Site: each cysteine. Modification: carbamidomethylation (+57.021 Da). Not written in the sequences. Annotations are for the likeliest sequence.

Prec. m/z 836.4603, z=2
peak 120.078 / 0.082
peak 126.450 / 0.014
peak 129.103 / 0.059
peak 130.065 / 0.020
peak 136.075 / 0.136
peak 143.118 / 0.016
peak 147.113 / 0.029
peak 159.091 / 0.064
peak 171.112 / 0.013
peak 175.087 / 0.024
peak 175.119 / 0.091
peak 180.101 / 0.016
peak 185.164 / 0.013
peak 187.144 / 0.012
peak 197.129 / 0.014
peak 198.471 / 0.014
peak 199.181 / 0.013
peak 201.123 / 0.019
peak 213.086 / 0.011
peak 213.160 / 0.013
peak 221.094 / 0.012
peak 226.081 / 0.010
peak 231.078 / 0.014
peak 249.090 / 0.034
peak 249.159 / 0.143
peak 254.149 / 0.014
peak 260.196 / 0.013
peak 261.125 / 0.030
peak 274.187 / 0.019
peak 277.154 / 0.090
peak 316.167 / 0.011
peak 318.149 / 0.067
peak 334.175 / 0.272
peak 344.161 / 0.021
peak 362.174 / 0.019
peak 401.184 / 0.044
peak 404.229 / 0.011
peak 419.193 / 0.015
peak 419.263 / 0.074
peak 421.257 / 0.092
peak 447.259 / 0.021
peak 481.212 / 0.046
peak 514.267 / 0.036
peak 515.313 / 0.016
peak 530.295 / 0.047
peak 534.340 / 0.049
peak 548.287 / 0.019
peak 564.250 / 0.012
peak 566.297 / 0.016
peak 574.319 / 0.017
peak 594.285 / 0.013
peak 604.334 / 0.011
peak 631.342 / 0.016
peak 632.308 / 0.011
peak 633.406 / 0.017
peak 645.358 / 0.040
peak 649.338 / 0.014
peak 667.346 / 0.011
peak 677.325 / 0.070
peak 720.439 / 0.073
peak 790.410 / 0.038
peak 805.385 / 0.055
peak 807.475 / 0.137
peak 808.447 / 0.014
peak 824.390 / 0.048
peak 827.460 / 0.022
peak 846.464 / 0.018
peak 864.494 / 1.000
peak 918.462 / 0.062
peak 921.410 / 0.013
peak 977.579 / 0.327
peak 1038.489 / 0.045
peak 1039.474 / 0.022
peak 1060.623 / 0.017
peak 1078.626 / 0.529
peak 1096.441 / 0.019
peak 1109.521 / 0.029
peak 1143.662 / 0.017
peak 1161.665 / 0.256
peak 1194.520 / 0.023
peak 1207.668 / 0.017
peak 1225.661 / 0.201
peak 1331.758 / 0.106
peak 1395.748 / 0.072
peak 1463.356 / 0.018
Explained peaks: y1+ (175.119), y2+ (274.187), y3+ (421.257), y4+ (534.340), y5+ (633.406), y6+ (720.439), y7+ (807.475), y8+ (864.494), y9+ (977.579), y10+ (1078.626), y11+ (1225.661), b2+ (277.154), b3+ (334.175), b4+ (447.259), y3-NH3+ (404.229), y10-H2O+ (1060.623), y11-CH4SO+ (1161.665), y11-H2O++ (604.334), y13-CH4SO+ (1331.758), b3-H2O+ (316.167), b5-CH4SO+ (530.295), b6-CH4SO+ (631.342), b6-H2O+ (677.325), b7-H2O+ (790.410), a2+ (249.159), a4+ (419.263), p-H2O++ (827.460), internal-GL-CO (143.118), internal-GL (171.112), internal-VI-CO (185.164), internal-VI (213.160), internal-YG (221.094), internal-M(+15.99)T-H2O (231.078), internal-M(+15.99)T (249.090), internal-LM(+15.99) (261.125), internal-GLM(+15.99) (318.149), internal-LM(+15.99)T-H2O (344.161), internal-LM(+15.99)T (362.174), internal-GLM(+15.99)T (419.193), internal-YGLM(+15.99) (481.212), imm(F) (120.078), imm(Y) (136.075)
Proposed sequence: LYGLM(+15.99)TIGSSVIFVR
Assignment confidence: 99%
Mods: oxidation on M5
Formula: C77H126N18O21S
Explained intensity: 80%
Protein match: RNA helicase (SMACR_03227, A0A8S8ZZ79)
Residues: 308-322
Taxon: Sordaria macrospora
Residues whose order the peaks leave open: L1-Y2

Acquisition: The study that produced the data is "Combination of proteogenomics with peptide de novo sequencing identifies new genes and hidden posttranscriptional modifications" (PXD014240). The sample was obtained from Sordaria macrospora. Protein cleavage by trypsin.